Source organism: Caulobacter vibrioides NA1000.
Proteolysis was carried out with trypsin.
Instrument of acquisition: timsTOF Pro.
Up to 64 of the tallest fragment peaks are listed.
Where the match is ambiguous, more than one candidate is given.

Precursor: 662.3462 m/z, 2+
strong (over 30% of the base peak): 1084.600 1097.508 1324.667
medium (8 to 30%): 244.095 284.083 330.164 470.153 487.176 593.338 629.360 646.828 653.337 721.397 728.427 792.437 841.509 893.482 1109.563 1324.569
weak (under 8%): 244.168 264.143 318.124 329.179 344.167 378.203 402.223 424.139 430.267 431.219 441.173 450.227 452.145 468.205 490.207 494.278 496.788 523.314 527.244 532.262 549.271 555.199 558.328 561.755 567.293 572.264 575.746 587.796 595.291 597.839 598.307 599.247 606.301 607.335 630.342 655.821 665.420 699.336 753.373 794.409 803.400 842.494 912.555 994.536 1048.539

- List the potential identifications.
  1) LTDTTAQAAYLR, probability 99%

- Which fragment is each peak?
  b3	330.16
b4	431.22
b5	532.26
y5	593.34
p-H2O 2+	653.34
y6	721.40
y7	792.44
y8	893.48
y9	994.54
y10	1109.56

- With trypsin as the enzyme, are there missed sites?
  None were missed.

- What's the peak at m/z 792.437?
  The ion observed at m/z 792.437 is y7. It represents the last 7 residues (AQAAYLR), charge 1+.